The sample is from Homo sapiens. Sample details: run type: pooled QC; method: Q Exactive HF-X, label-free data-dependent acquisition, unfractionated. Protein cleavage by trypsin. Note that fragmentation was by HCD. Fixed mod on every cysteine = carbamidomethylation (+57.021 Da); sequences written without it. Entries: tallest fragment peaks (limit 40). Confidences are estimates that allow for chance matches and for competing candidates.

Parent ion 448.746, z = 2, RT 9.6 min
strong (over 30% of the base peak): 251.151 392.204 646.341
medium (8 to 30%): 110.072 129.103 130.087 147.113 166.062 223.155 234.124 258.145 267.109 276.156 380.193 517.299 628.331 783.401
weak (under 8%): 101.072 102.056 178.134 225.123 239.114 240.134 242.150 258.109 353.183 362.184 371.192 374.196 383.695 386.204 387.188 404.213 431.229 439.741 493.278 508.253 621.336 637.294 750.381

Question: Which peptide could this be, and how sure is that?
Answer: LHELQEK
How sure: probable, 90%

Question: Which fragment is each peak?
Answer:
- immonium Q, 101.07
- immonium E, 102.06
- immonium H, 110.07
- y1-H2O, 129.10
- y1-NH3, 130.09
- y1, 147.11
- a2, 223.16
- int(HE-CO), 239.11
- int(LQ), 242.15
- b2, 251.15
- int(QE), 258.11
- y2-H2O, 258.15
- int(HE), 267.11
- y2, 276.16
- int(ELQ-H2O), 353.18
- b3-H2O, 362.18
- int(ELQ), 371.19
- b3, 380.19
- y6-NH3 2+, 383.70
- y3-H2O, 386.20
- y3-NH3, 387.19
- y6 2+, 392.20
- y3, 404.21
- parent-H2O 2+, 439.74
- b4, 493.28
- int(HELQ), 508.25
- y4, 517.30
- b5, 621.34
- y5-H2O, 628.33
- y5, 646.34
- b6, 750.38
- y6, 783.40